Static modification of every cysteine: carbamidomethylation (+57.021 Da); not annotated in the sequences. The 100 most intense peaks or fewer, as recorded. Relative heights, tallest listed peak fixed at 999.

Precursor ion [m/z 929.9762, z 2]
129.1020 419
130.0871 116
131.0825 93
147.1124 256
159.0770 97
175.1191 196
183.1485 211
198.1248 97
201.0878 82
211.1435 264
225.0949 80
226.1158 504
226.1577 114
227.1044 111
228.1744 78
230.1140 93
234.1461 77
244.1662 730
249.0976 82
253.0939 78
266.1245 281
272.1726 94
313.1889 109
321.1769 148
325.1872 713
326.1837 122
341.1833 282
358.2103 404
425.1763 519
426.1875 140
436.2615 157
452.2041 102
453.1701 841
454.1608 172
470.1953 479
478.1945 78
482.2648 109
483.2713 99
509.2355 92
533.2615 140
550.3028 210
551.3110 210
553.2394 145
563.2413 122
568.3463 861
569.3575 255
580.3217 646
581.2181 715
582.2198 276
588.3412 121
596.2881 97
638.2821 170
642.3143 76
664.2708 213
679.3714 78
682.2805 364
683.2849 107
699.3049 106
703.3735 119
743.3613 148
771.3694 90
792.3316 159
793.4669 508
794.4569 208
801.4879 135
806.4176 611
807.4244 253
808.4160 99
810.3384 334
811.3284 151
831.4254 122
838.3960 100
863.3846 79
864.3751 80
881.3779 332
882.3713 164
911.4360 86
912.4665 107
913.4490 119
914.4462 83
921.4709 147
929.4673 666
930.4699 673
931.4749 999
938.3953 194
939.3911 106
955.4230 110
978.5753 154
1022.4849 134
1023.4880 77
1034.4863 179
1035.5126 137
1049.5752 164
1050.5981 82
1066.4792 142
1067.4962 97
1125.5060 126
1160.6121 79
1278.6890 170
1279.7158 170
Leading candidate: [Acetyl]-ASDHQTQAGKPQPLNPK
Match confidence: 0.99
Formula: C79H127N25O27
Precursor error: +2.4 ppm
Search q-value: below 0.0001
Source protein: Beta-crystallin B2 (Crybb2, P62696)
Position in protein: 2-18
Species: Mus musculus
Stretches of unproven order: A1-S2, D3-H4, Q5-T6, P11-Q12, P13-L14
Fragment ions: y1-H2O 129.1020, y1-NH3 130.0871, y1 147.1124, b2 201.0878, y2-H2O 226.1577, y2 244.1662, int(PLN) 325.1872, y3-NH3 341.1833, y3 358.2103, a4 425.1763, b4 453.1701, int(PQPLN) 550.3028, y5 568.3463, b6-H2O 664.2708, y6-NH3 679.3714, b6 682.2805, b6 M+1 683.2849, b7-H2O 792.3316, y7 793.4669, b7 810.3384, b8 881.3779, parent-NH3++ 921.4709, b9 938.3953, b9 M+1 939.3911, y9 978.5753

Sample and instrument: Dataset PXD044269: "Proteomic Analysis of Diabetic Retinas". Species: Mus musculus. The sample: strain: C57BL/6J; material: retina; extract: global proteome (no glycan enrichment). Proteins were subjected to digestion with trypsin. These are HCD spectra acquired on LTQ Orbitrap Velos.